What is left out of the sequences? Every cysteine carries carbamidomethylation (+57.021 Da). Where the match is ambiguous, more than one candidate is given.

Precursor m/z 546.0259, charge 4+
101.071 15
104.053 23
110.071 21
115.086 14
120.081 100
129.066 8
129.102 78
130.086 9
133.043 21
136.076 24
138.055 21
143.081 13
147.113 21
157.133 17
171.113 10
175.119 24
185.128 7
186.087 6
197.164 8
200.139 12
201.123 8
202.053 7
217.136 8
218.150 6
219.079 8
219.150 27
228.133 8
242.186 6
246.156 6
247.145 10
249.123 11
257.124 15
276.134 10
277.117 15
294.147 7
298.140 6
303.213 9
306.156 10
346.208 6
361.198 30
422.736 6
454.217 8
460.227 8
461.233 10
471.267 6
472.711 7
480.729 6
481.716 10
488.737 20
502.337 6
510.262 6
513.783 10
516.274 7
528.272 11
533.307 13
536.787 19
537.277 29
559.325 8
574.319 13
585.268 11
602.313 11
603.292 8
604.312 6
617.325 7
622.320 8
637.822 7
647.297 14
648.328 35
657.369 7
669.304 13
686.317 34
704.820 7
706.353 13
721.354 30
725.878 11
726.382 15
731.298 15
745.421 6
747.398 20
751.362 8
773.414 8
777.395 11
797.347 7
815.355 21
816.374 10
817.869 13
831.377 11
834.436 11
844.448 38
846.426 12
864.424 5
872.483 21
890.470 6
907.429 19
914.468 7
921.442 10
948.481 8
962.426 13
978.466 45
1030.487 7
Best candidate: KLPAHPEAPMMACVDTEKR
P(correct): 0.90
Elemental formula: C92H153N27O28S3
Intensity explained: 27%
Bonds covered: 13 of 18
From protein: Alanine--tRNA ligase (alaS, A0AAQ0LNU2)
Residues: 538-556
Organism: Bacteroides intestinalis
Residues whose order the peaks leave open: K1-L2, P3-H5, P6-E7, T16-E17
Fragment assignments: 978.466 [y8]; 648.328 [y5]; 175.119 [y1]; 104.053 [immonium M]; 133.043 [immonium C(cam)]; 110.071 [immonium H]; 747.398 [y6]; 536.787 [b10^2+]; 907.429 [y7]; 647.297 [y17^3+]; 669.304 [y11^2+]; 817.869 [y14^2+]; 533.307 [y4]; 528.272 [b10-NH3^2+]; 306.156 [int. PAH]; 816.374 [b15-NH3^2+]; 303.213 [y2]; 454.217 [y7^2+]; 603.292 [int. PAHPEA]; 704.820 [y12^2+]; 637.822 [b12^2+]; 516.274 [y4-NH3]; 242.186 [b2]; 298.140 [int. PEA]; 471.267 [b9^2+]; 422.736 [b8^2+]; 480.729 [y8-H2O^2+]
Looks chimeric with: GAFETYQM[+15.9949]K [z=2] - 129.066 [b2]; 147.113 [y1]; 276.134 [b3]; 294.147 [y2]; 585.268 [y4]; 686.317 [y5]; 797.347 [b7]; 815.355 [y6]; 962.426 [y7]

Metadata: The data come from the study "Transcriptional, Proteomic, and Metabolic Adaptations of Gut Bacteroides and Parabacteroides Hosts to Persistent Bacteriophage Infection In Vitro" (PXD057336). Protease: trypsin. Fragmentation was carried out by HCD, with Orbitrap Exploris 480 as the instrument.